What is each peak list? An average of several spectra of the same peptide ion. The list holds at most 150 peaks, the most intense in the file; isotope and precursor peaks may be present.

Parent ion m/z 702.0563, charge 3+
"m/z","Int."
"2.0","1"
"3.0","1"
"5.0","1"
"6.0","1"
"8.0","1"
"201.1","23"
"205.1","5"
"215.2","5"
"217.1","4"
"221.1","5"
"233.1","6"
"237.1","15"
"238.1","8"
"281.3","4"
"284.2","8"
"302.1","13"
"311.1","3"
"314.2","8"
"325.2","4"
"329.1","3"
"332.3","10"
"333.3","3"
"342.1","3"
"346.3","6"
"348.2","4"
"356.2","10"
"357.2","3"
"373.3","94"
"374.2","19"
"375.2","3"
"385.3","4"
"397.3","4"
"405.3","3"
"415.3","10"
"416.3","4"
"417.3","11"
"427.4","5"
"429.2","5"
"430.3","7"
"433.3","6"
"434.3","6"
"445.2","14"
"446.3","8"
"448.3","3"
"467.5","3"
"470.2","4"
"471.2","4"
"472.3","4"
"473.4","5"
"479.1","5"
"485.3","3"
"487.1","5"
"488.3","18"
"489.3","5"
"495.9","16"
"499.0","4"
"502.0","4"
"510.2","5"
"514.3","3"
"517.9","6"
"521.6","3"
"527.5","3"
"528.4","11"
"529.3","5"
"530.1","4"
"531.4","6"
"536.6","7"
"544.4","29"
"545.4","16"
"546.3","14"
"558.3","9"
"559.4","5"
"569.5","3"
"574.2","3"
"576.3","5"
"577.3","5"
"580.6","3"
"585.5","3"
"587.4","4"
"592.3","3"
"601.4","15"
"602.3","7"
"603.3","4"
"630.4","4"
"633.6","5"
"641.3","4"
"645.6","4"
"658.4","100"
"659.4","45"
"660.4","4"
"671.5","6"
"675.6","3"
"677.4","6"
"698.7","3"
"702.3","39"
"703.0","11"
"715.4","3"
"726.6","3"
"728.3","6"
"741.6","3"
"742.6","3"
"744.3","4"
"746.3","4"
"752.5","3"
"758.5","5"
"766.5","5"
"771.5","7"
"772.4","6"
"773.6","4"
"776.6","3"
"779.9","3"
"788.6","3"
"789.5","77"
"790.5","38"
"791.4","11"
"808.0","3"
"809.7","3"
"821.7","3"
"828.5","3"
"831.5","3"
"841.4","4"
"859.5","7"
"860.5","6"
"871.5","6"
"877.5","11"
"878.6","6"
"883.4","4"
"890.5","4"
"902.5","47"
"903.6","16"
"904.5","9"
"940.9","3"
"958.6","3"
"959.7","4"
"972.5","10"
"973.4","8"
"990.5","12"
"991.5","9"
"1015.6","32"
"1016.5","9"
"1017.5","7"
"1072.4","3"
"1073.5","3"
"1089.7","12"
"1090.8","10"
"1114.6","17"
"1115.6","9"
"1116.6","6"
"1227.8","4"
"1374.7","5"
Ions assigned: y6 658.4, y3 373.3, y7 789.5, y8 902.5, y6 iso1 659.4, y7 iso1 790.5, y9 1015.6, b2 201.1, y3 iso1 374.2, y4 488.3, y10 1114.6, b9²⁺ 495.9, y8 iso1 903.6, y5 601.4, b3 302.1, b10 1089.7, b9 990.5, b5-H2O 528.4, b8 877.5, b9-H2O 972.5, y3-NH3 356.2, b10 iso1 1090.8, b4-H2O 415.3, y9 iso1 1016.5, y10 iso1 1115.6, y10²⁺ 558.3, b9 iso1 991.5, b9-H2O iso1 973.4, b3-H2O 284.2, b8-H2O 859.5, y5 iso1 602.3, b4 433.3, b8 iso1 878.6, y4 iso1 489.3, y4-H2O 470.2, y6-NH3 641.3, y11 1227.8, y3-NH3 iso1 357.2, y14²⁺ 779.9
Hits: {"TVTMLPSFIVILMGLDPTR": 0.99}
Matched intensity: 56%
Bond coverage: 13 of 18

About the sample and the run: Biological source: Escherichia coli. Precursor fragmentation: HCD. Fragment masses are of low resolution, good to about 0.5 m/z.